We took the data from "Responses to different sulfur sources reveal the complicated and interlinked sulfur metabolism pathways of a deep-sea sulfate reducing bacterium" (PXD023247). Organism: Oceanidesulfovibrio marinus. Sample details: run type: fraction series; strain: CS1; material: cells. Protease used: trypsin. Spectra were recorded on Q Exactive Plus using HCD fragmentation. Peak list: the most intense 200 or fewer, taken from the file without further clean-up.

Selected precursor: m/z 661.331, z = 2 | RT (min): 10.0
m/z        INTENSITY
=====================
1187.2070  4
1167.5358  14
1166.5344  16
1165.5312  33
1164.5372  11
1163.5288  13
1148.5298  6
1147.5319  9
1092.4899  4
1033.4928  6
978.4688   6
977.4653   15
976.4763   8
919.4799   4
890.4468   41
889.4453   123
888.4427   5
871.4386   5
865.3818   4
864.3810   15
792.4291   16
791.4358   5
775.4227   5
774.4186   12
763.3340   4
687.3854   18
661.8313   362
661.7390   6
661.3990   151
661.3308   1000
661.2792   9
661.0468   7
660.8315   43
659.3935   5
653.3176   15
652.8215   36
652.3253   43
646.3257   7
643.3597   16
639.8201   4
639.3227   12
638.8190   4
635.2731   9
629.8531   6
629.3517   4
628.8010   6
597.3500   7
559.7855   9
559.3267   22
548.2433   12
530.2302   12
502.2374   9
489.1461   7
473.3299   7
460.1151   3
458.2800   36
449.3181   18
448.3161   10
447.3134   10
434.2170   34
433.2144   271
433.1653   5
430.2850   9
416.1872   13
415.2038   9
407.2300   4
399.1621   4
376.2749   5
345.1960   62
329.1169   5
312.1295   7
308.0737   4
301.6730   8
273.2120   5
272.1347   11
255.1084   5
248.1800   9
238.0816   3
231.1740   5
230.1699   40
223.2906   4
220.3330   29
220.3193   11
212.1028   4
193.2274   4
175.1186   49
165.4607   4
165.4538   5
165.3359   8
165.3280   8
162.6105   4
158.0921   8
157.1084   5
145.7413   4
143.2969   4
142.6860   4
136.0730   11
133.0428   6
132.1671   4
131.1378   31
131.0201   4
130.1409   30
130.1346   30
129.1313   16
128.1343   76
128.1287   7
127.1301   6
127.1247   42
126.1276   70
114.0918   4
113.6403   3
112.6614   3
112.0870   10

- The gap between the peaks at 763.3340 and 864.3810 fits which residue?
  The difference is 101.0470, which corresponds to threonine (T), residue mass 101.0477.

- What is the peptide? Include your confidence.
  (+229.16)-DITQSN(+0.98)SGNR (0.99)

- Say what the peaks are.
  175.1186 y1; 433.2144 y4; 548.2433 y5; 635.2731 y6; 763.3340 y7; 864.3810 y8; 977.4653 y9; 345.1960 b1; 458.2800 b2; 559.3267 b3; 687.3854 b4; 774.4186 b5; 889.4453 b6; 976.4763 b7; 1033.4928 b8; 1147.5319 b9; 157.1084 y1-H2O; 158.0921 y1-NH3; 272.1347 y2-NH3; 415.2038 y4-H2O; 416.1872 y4-NH3; 530.2302 y5-H2O; 871.4386 b6-H2O; 430.2850 a2; 659.3935 a4; 652.3253 precursor-H2O(2+); 661.3308 precursor(2+); 112.0870 R-NH3 immonium; 230.1699 whole tag; 126.1276 tag reporter; 127.1247 tag reporter; 127.1301 tag reporter; 128.1287 tag reporter; 128.1343 tag reporter; 129.1313 tag reporter; 130.1346 tag reporter; 130.1409 tag reporter; 131.1378 tag reporter; 231.1740 whole tag iso1; 434.2170 y4 iso1; 652.8215 precursor-H2O(2+) iso1; 653.3176 precursor-H2O(2+) iso2; 661.8313 precursor(2+) iso1; 775.4227 b5 iso1; 865.3818 y8 iso1; 890.4468 b6 iso1; 978.4688 y9 iso1; 1148.5298 b9 iso1

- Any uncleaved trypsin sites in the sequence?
  Count: 0.

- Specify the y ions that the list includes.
  y1, y4, y5, y6, y7, y8 and y9.

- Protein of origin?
  pyruvate carboxylase (E8L03_04525, A0ABX6NCB6), residues 548 to 557 (other genes whose proteins hold it: 1).

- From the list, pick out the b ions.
  b1, b2, b3, b4, b5, b6, b7, b8 and b9.